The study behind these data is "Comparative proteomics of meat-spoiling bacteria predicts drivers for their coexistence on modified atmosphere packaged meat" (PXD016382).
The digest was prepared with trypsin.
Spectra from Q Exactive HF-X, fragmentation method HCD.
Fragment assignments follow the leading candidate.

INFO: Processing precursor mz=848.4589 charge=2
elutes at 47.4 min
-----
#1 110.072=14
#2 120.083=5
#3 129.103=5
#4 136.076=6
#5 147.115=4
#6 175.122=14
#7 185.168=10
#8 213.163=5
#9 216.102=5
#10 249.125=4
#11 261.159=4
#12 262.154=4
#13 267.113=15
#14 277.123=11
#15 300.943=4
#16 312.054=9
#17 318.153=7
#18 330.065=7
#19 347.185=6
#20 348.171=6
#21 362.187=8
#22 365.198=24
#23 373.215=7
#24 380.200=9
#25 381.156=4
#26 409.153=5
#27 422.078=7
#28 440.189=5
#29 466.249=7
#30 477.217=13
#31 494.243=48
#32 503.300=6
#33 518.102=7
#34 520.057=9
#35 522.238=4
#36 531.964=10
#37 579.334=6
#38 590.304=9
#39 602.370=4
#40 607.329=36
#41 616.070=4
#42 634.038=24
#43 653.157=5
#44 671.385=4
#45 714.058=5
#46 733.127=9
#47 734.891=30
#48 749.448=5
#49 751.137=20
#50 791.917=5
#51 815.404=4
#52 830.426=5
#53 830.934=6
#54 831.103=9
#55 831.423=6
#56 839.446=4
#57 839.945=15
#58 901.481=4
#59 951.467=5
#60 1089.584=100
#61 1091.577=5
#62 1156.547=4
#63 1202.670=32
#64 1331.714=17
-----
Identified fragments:
  175.12 y1+ +R
  262.15 y2+ +S
  503.30 y4+ +QL
  602.37 y5+ +V
  749.45 y6+ +F
  1089.58 y9+ +PNE
  1202.67 y10+ +L
  1331.71 y11+ +E
  734.89 y12++ +H
  791.92 y13++ +N
  365.20 b3+ +LNH
  494.24 b4+ +E
  607.33 b5+ +L
  347.19 b3-H2O+
  348.17 b3-NH3+
  477.22 b4-NH3+
  590.30 b5-NH3+
  466.25 a4+
  579.33 a5+
  839.45 p-H2O++
  839.95 p-NH3++
  249.13 int(EF-CO)
  267.11 int(HE)
  277.12 int(EF)
  362.19 int(HEL-H2O)
  380.20 int(HEL)
  381.16 int(NHE)
  110.07 immonium H
  120.08 immonium F
Peptide candidates:
- LNHELPNEFVQLSR (confident, 99%)
Formula: C75H118N22O23
Theoretical neutral mass: 1694.8740 Da
Mass error: +17.2 ppm
Bonds covered: 10 of 13
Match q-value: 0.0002
Stretches of unproven order: P6-E8, Q11-L12